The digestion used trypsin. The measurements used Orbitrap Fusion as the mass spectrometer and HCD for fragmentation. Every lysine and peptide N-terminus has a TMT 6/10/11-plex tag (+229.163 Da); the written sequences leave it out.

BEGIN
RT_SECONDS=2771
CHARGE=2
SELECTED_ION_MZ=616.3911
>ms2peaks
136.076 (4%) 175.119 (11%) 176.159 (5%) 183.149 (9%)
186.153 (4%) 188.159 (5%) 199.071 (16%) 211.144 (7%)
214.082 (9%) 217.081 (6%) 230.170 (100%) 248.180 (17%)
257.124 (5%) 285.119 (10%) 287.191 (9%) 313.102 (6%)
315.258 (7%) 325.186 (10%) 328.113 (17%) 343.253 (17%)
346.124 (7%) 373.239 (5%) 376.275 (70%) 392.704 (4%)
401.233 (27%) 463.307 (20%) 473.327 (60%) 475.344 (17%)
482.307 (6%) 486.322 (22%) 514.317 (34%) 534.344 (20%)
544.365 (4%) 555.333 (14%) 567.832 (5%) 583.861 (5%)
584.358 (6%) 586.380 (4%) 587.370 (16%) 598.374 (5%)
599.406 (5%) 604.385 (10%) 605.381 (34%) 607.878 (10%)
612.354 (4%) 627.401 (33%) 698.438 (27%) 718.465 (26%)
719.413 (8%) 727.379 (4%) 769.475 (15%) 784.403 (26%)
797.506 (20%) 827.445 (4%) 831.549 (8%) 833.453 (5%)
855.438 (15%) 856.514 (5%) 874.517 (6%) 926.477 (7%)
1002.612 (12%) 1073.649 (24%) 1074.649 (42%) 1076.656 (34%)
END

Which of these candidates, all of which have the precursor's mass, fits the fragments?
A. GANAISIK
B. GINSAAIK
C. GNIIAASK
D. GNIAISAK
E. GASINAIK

Candidate C, GNIIAASK. The b and y ion matches total 3 for A, 5 for B, 13 for C, 9 for D and 3 for E.

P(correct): 99%
Identified fragments: y1 at 376.275, y2 at 463.307, y3 at 534.344, y4 at 605.381, y5 at 718.465, y6 at 831.549, b1 at 287.191, b2 at 401.233, b3 at 514.317, b4 at 627.401, b5 at 698.438, b6 at 769.475, b7 at 856.514, y4-H2O at 587.370, a2 at 373.239, a3 at 486.322, a4 at 599.406, p-NH3²⁺ at 607.878, cleaved tag at 230.170